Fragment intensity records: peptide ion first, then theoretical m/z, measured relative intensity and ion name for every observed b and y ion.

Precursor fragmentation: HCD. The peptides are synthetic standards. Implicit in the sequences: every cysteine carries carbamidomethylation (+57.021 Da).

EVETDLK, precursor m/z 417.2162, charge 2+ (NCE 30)
(147.113, 20.3) <y1>;
(229.118, 22.0) <b2>;
(260.197, 1.9) <y2>;
(358.161, 5.7) <b3>;
(459.209, 2.5) <b4>;
(476.271, 27.4) <y4>;
(605.314, 100.0) <y5>

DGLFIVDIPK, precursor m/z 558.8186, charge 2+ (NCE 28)
(147.113, 8.1) <y1>;
(173.056, 6.9) <b2>;
(244.166, 52.4) <y2>;
(286.140, 79.7) <b3>;
(357.250, 9.8) <y3>;
(416.252, 8.9) <y7^2>;
(433.208, 21.5) <b4>;
(472.277, 11.4) <y4>;
(546.292, 6.6) <b5>;
(571.345, 60.1) <y5>;
(684.429, 78.7) <y6>;
(831.497, 100.0) <y7>

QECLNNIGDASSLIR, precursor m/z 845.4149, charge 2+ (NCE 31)
(175.119, 12.6) <y1>;
(258.108, 10.2) <b2>;
(288.203, 4.6) <y2>;
(401.287, 2.7) <y3>;
(418.139, 16.6) <b3>;
(488.319, 6.7) <y4>;
(531.223, 3.8) <b4>;
(575.351, 8.1) <y5>;
(646.388, 34.8) <y6>;
(759.309, 2.7) <b6>;
(761.415, 9.6) <y7>;
(818.437, 100.0) <y8>;
(931.521, 27.1) <y9>;
(1045.564, 22.2) <y10>;
(1159.607, 38.0) <y11>;
(1272.691, 11.7) <y12>;
(1432.721, 14.6) <y13>;
(1561.764, 2.0) <y14>

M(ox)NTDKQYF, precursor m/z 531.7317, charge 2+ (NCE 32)
(166.086, 100.0) <y1>;
(262.086, 40.3) <b2>;
(329.150, 40.6) <y2>;
(363.133, 12.3) <b3>;
(367.661, 3.7) <b6^2>;
(449.192, 4.3) <b7^2>;
(457.208, 4.8) <y3>;
(478.160, 15.8) <b4>;
(585.303, 8.0) <y4>;
(606.255, 20.3) <b5>;
(700.330, 12.7) <y5>;
(734.314, 53.9) <b6>;
(801.378, 14.6) <y6>;
(897.377, 15.4) <b7>;
(915.421, 7.8) <y7>

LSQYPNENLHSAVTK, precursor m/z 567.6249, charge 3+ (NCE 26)
(147.113, 3.0) <y1>;
(201.123, 10.5) <b2>;
(248.160, 3.1) <y2>;
(329.182, 7.2) <b3>;
(347.229, 0.5) <y3>;
(418.266, 0.6) <y4>;
(435.246, 1.4) <y8^2>;
(492.245, 4.9) <b4>;
(505.298, 3.0) <y5>;
(556.788, 4.9) <y10^2>;
(605.315, 100.0) <y11^2>;
(642.357, 4.0) <y6>;
(686.846, 60.1) <y12^2>;
(750.876, 13.2) <y13^2>;
(755.441, 1.0) <y7>;
(794.392, 26.5) <y14^2>;
(869.484, 2.2) <y8>;
(998.527, 1.3) <y9>;
(1112.569, 1.2) <y10>;
(1209.622, 7.9) <y11>

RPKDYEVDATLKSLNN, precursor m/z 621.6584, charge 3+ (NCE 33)
(133.061, 89.4) <y1>;
(247.104, 32.7) <y2>;
(254.161, 24.3) <b2>;
(330.677, 10.7) <b5^2>;
(360.188, 3.5) <y3>;
(382.256, 10.9) <b3>;
(395.198, 45.9) <b6^2>;
(444.732, 51.3) <b7^2>;
(447.220, 6.6) <y4>;
(497.283, 49.1) <b4>;
(502.246, 74.4) <b8^2>;
(537.764, 18.7) <b9^2>;
(575.315, 56.9) <y5>;
(588.288, 21.6) <b10^2>;
(644.830, 7.9) <b11^2>;
(660.346, 16.1) <b5>;
(688.399, 46.9) <y6>;
(708.878, 5.3) <b12^2>;
(752.394, 25.6) <b13^2>;
(789.389, 100.0) <b6>;
(808.936, 9.9) <b14^2>;
(860.484, 35.7) <y8>;
(865.957, 15.2) <b15^2>;
(888.457, 22.9) <b7>;
(975.511, 44.9) <y9>;
(1003.484, 27.2) <b8>;
(1175.569, 8.9) <b10>;
(1288.653, 14.2) <b11>

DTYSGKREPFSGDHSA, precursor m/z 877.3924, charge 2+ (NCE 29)
(177.087, 2.1) <y2>;
(314.146, 55.3) <y3>;
(429.173, 3.9) <y4>;
(486.194, 7.8) <y5>;
(573.226, 13.2) <y6>;
(644.307, 6.7) <y12^2>;
(663.310, 2.8) <b12^2>;
(687.823, 10.8) <y13^2>;
(720.823, 32.1) <b13^2>;
(769.355, 11.0) <y14^2>;
(789.353, 100.0) <b14^2>;
(808.395, 6.6) <b7>;
(817.348, 19.8) <y8>;
(819.879, 48.1) <y15^2>;
(832.869, 72.1) <b15^2>;
(937.437, 21.4) <b8>;
(946.390, 4.0) <y9>;
(1102.491, 5.5) <y10>;
(1181.559, 8.9) <b10>;
(1268.591, 3.1) <b11>;
(1325.612, 2.8) <b12>;
(1374.640, 3.6) <y13>;
(1440.639, 20.7) <b13>

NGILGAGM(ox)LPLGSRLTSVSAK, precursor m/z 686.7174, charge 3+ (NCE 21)
(147.113, 0.7) <y1>;
(172.072, 10.0) <b2>;
(285.156, 53.5) <b3>;
(353.211, 0.5) <y7^2>;
(398.240, 13.4) <b4>;
(455.261, 1.8) <b5>;
(526.298, 3.5) <b6>;
(592.330, 9.5) <y6>;
(608.356, 2.3) <y12^2>;
(664.898, 2.3) <y13^2>;
(677.369, 1.5) <b14^2>;
(730.355, 0.8) <b8>;
(738.416, 2.7) <y14^2>;
(766.927, 20.2) <y15^2>;
(784.435, 0.8) <b16^2>;
(802.445, 10.2) <y16^2>;
(830.956, 77.3) <y17^2>;
(843.439, 0.9) <b9>;
(887.498, 100.0) <y18^2>;
(944.040, 1.8) <y19^2>

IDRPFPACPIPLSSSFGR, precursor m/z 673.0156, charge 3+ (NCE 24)
(175.119, 5.5) <y1>;
(229.118, 4.1) <b2>;
(385.219, 2.3) <b3>;
(399.219, 3.4) <b7^2>;
(425.725, 28.0) <y8^2>;
(466.241, 3.2) <y4>;
(479.234, 21.6) <b8^2>;
(482.267, 8.8) <y9^2>;
(527.761, 17.8) <b9^2>;
(530.793, 2.1) <y10^2>;
(553.273, 3.7) <y5>;
(584.303, 18.8) <b10^2>;
(629.341, 8.3) <b5>;
(640.305, 12.4) <y6>;
(646.327, 2.2) <y12^2>;
(689.371, 3.3) <b12^2>;
(694.853, 2.2) <y13^2>;
(753.389, 4.4) <y7>;
(797.430, 10.0) <b7>;
(850.442, 100.0) <y8>;
(952.478, 5.5) <y17^2>;
(957.461, 29.9) <b8>;
(1060.579, 9.3) <y10>;
(1167.598, 8.6) <b10>